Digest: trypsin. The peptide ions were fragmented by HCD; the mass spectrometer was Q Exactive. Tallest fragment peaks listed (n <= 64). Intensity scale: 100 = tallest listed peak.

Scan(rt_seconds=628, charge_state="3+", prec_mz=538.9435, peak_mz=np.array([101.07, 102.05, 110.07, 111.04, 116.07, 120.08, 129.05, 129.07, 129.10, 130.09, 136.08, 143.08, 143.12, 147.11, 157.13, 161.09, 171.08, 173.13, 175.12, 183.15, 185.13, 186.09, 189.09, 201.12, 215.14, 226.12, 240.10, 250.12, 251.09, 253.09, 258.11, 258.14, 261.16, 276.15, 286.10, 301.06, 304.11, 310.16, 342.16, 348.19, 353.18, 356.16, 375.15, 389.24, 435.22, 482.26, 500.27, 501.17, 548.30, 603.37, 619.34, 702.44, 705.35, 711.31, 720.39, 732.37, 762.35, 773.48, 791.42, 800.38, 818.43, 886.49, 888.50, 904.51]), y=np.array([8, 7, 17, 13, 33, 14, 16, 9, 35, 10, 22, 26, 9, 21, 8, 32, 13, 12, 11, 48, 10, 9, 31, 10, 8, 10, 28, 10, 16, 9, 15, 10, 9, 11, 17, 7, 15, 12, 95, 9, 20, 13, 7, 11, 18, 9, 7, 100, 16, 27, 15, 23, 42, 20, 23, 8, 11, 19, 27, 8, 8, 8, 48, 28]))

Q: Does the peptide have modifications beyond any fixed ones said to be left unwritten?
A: Yes. Modification entry: oxidation on M4.

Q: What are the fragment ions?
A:
147.11: y1
261.16: y2
348.19: y3
435.22: y4
548.30: y5
619.34: y6
720.39: y7
791.42: y8
904.51: y9
253.09: b2
501.17: b4
251.09: b4 2+
711.31: b6
356.16: b6 2+
129.10: y1-H2O
130.09: y1-NH3
886.49: y9-H2O
110.07: H immonium

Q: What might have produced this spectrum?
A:
- HDTM[+15.9949]PIIATALSSNK 99%

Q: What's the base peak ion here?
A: mz=501.17; ion=b4; description=the first 4 residues (HDTM), charge 1+

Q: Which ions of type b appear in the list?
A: b2, b4 and b6.

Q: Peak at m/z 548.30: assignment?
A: You are looking at y5 at m/z 548.30, which corresponds to the last 5 residues (LSSNK), charge 1+.

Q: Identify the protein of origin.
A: Protein CARMIL (carmil, Q95VZ3, Dictyostelium discoideum), residues 253 to 267.